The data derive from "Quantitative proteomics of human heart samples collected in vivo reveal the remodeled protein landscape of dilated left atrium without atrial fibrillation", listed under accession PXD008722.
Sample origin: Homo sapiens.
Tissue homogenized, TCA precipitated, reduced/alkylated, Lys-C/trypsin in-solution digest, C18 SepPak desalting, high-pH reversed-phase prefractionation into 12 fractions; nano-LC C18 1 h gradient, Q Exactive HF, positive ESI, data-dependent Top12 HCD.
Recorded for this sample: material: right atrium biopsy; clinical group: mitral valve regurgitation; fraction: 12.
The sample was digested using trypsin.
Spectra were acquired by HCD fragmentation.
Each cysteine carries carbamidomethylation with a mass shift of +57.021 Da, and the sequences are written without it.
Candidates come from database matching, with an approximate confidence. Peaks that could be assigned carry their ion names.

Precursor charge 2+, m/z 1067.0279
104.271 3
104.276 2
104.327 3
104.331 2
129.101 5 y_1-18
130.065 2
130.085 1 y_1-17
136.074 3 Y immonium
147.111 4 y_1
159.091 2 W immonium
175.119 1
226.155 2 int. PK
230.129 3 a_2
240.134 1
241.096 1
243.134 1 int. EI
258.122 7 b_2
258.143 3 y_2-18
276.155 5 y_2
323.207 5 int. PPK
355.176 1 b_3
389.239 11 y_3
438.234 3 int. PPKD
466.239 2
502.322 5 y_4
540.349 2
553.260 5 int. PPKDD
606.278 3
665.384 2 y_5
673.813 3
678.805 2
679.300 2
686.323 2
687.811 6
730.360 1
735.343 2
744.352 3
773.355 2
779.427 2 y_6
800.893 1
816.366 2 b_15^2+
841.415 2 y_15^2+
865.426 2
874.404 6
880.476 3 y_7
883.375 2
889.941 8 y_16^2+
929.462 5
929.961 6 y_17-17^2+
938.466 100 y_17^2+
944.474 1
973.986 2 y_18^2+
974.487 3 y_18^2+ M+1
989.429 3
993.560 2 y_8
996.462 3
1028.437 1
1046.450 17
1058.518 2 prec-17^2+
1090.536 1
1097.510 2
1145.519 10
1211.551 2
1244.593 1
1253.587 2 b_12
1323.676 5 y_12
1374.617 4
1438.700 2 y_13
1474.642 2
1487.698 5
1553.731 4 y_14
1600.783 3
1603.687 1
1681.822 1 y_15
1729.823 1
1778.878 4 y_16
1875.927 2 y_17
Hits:
- WAPPKDDGGSEITNYILEK	very strong, 99%
Calculated monoisotopic mass: 2132.0426 Da; Mass error: -0.6 ppm; Intensity explained: 65%; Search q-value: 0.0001; From protein: Titin (TTN, Q8WZ42); Residues: 21024-21042; Taxon: Homo sapiens; Observed mass: 2132.041 Da